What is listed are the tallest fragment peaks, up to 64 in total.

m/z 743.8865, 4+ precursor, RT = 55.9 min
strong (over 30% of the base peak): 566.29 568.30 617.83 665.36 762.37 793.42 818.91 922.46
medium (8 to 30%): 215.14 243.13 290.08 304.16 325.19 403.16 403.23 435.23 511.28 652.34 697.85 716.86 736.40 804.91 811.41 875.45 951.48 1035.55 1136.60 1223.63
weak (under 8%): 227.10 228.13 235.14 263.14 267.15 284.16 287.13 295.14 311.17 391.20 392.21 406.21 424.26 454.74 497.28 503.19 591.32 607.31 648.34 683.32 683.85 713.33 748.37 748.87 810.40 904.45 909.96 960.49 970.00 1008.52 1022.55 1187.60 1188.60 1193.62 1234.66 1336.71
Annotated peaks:
TL internal	215.14
PE internal	227.10
IN internal	228.13
VY-CO internal	235.14
EL internal	243.13
VY internal	263.14
y2-NH3	287.13
C(+57.02)E internal	290.08
y2	304.16
PIN internal	325.19
GAVY internal	391.20
C(+57.02)EL internal	403.16
y3	403.23
b7^2	406.21
PINV internal	424.26
b8^2	454.74
NVC(+57.02)E internal	503.19
b9^2	511.28
y4	566.29
b10^2	568.30
b5	591.32
b11^2	617.83
b6	648.34
y5	665.36
PEVHGY internal	683.32
b12^2	697.85
PINVC(+57.02)E internal	713.33
y6	736.40
b13^2	762.37
y7	793.42
b14-NH3^2	810.40
b7	811.41
b14^2	818.91
b15^2	875.45
y8-H2O	904.45
b16-H2O^2	909.96
y8	922.46
b17-H2O^2	960.49
y9	1035.55
y10	1136.60
y11	1223.63
b11	1234.66
y12	1336.71
Top hit: KPEVHGYPINVC(+57.02)ELLSTLEGAVYVER
Confidence: 99%
PTMs: carbamidomethylation on C12; Elemental formula: C133H210N34O41S; Calculated mass: 2971.5113 Da; Intensity explained: 87%; Bond coverage: 20 of 25; Protein: Thiamine pyrophosphate TPP-binding domain-containing protein (Cthe_0865, A3DDS0); Residues: 150-175; Species: Acetivibrio thermocellus; Order not fixed by the main ion series: K1-H5, E25-R26

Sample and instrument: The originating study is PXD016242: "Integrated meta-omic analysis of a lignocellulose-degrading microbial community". A cellulose-degrading, methane-producing microbial consortium (SEM1b) enriched from a biogas reactor was grown on spruce cellulose and sampled over its life cycle at eight time points in triplicate flasks. Metaproteomics, with metatranscriptomics and metabolomics, was used to estimate absolute protein and RNA levels and protein-to-RNA ratios per population over time. Experimental condition: organism: SEM1b microbial consortium (Ruminiclostridium thermocellum, Coprothermobacter proteolyticus, Methanothermobacter thermautotrophicus and others); material: cells from culture; medium: spruce cellulose medium; time: 13 h. The digest was prepared with trypsin. Recorded with HCD fragmentation (instrument: Q Exactive).